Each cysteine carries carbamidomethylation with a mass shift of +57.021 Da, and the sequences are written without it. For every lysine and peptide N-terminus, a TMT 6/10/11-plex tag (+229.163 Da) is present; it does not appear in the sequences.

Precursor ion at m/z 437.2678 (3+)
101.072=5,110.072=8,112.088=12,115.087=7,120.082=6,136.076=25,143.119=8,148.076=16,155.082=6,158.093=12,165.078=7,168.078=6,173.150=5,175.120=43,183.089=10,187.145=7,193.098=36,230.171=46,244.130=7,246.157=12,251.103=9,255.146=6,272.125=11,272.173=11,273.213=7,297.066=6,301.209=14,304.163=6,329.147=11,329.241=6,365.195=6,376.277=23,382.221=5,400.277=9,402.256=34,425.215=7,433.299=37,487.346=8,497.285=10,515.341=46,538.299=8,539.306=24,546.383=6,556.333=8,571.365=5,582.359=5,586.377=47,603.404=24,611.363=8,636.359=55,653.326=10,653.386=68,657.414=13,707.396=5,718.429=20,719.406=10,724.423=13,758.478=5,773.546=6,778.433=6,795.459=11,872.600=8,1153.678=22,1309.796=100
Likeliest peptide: ATIAAPGARPR [very high, 99%]
Mods: only the fixed ones | Elemental formula: C54[13C]4H101N18[15N]O15 | Mass error: -1.0 ppm | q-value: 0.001 | Order not shown by the fragments: G7-R9
Peak labels: 1309.796 [precursor] | 653.386 [y6] | 636.359 [y6-NH3] | 586.377 [b4] | 515.341 [b3] | 230.171 [whole tag] | 175.120 [y1] | 402.256 [b2] | 539.306 [y5-NH3] | 301.209 [b1] | 657.414 [b5] | 724.423 [y7] | 112.088 [Imm-R-NH3] | 158.093 [y1-NH3] | 795.459 [y8] | 272.173 [y2] | 487.346 [a3] | 556.333 [y5] | 273.213 [a1] | 155.082 [internal-PG] | 778.433 [y8-NH3] | 255.146 [y2-NH3] | 707.396 [y7-NH3] | 382.221 [internal-PGAR]

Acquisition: The specimen is from Cupriavidus necator H16. Sample details: strain: H16; material: cells. Enzymatic digestion was performed using trypsin. The spectra were recorded on Q Exactive. Fragment m/z values are singly charged equivalents where a charge could be assigned, and as recorded otherwise.